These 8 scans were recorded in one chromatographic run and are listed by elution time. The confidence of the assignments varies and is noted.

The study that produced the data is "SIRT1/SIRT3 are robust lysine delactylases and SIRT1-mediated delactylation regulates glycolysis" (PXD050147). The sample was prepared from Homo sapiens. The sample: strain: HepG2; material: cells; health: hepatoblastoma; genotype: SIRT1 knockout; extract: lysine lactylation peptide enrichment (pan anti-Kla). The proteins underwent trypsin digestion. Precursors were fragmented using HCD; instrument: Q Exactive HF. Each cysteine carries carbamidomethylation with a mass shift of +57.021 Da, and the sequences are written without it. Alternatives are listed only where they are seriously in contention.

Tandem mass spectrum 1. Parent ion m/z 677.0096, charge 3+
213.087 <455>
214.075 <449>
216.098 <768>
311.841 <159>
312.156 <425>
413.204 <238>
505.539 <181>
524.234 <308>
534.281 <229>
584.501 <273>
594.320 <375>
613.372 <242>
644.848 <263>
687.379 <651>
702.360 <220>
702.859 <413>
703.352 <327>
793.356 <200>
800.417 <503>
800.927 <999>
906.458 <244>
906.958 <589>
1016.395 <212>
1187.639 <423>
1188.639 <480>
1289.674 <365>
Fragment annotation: 216.098 = b2 | 687.379 = y5 | 906.958 = y16^2 M+1 | 800.417 = y14^2 | 1188.639 = y10 M+1 | 312.156 = internal DPV | 1187.639 = y10 | 702.859 = y12^2 M+1 | 594.320 = y10^2 | 524.234 = internal PDPVD | 644.848 = y11^2 | 906.458 = y16^2 | 413.204 = internal PVDT | 702.360 = y12^2
Suggested sequence: SQPDPVDTPTSSKPQSK(lac)R with an M+2 precursor
ID confidence: tentative

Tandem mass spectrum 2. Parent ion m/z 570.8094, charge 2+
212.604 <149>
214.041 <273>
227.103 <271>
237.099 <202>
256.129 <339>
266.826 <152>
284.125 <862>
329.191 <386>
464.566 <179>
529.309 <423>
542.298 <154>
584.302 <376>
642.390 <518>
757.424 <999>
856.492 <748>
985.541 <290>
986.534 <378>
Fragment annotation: 757.424 = y6 | 284.125 = b3 | 856.492 = y7 | 642.390 = y5 | 529.309 = y4 | 329.191 = y3 | 256.129 = a3 | 985.541 = y8 | 227.103 = internal PE
Suggested sequence: GPEVDLK(lac)GPR with an M+1 precursor
ID confidence: fairly confident
Modifications: lactylation on K7 | Calculated mass: 1138.5982 Da | Bond coverage: 6 of 9 | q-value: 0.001 | Organism: Homo sapiens | Stretches of unproven order: G1-P2, G8-R10

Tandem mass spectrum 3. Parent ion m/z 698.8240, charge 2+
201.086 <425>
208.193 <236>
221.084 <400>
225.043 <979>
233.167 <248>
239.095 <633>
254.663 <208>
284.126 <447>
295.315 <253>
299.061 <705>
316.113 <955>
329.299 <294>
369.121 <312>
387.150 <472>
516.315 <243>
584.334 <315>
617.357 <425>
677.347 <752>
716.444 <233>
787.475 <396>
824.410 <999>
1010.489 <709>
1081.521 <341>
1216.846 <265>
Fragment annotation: 824.410 = y6 | 316.113 = b3 | 677.347 = y5 | 1010.489 = y7 | 387.150 = b4 | 1081.521 = y8
Suggested sequence: DAEAWFNEK(lac)SK
ID confidence: doubtful

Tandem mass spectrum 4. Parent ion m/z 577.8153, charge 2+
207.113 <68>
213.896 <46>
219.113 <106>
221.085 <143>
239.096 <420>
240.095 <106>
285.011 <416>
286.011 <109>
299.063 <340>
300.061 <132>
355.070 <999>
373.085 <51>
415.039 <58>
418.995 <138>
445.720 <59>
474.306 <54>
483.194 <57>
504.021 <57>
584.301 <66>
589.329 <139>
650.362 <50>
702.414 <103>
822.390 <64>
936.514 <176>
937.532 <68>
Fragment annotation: 936.514 = y7 | 589.329 = y4 | 219.113 = b2 | 702.414 = y5 | 474.306 = y3
Suggested sequence: FASFIDK(lac)VR
ID confidence: tentative

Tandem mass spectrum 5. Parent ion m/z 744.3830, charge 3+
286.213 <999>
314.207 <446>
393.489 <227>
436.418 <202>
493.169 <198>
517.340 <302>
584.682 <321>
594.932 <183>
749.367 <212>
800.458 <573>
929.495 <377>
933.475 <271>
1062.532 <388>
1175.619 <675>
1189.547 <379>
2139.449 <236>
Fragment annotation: 800.458 = y7 | 1189.547 = b12 | 929.495 = y8 | 517.340 = y4 | 749.367 = b8
Suggested sequence: GPHVDVSGPDIDIEGPEGK(lac)LK
ID confidence: tentative

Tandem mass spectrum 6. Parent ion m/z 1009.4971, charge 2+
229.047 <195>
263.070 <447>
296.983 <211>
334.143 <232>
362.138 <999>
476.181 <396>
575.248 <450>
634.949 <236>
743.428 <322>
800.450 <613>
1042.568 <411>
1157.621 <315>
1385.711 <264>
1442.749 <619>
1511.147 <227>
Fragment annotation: 362.138 = b3 | 1442.749 = y13 | 800.450 = y7 | 575.248 = b5 | 263.070 = b2 | 1042.568 = y9 | 476.181 = b4 | 743.428 = y6 | 1157.621 = y10 | 1385.711 = y12 | 334.143 = a3
Suggested sequence: M(ox)DVNVGDIDIEGPEGK(lac)LK with an M+1 precursor
ID confidence: leaning

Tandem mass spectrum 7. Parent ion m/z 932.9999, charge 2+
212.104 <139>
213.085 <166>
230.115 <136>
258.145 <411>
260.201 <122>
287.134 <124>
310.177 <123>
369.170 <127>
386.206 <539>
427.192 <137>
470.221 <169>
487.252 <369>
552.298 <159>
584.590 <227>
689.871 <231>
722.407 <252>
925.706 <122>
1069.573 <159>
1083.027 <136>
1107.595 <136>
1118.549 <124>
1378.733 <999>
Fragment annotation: 1378.733 = y13 | 386.206 = b3 | 258.145 = b2 | 487.252 = b4 | 722.407 = y6 | 689.871 = y13^2 | 470.221 = b4-17 | 552.298 = y4 | 212.104 = internal PGG | 230.115 = internal QT | 287.134 = internal GQT | 310.177 = y2
Suggested sequence: K(lac)GQTPGGAQFVGLELYK
ID confidence: tentative

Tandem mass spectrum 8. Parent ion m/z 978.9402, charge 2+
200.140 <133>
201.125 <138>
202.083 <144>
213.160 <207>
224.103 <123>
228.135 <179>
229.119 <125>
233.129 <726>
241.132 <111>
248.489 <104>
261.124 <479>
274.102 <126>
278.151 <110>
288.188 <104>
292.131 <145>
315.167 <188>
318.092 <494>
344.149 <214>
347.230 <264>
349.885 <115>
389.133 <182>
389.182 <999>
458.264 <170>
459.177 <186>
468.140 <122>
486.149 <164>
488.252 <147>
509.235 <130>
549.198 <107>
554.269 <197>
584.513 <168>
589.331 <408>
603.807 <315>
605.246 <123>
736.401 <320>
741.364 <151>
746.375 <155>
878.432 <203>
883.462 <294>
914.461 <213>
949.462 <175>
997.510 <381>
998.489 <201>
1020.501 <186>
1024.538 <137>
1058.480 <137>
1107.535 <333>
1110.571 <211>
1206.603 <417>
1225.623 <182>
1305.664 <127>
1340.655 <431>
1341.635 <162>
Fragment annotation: 318.092 = internal SDD | 1340.655 = y10 | 589.331 = y4 | 997.510 = y7 | 736.401 = y5 | 883.462 = y6 | 347.230 = y2 | 459.177 = internal DDLD | 389.133 = b4 | 1225.623 = y9 | 458.264 = y3-17 | 486.149 = b5-18 | 274.102 = b3
Suggested sequence: DASDDLDDLNFFNQK(lac)K
ID confidence: leaning
Alternative assignments: DASDDLDDLNFFNQKK(lac) [doubtful]
The fragments leave the site open.
Organism: Homo sapiens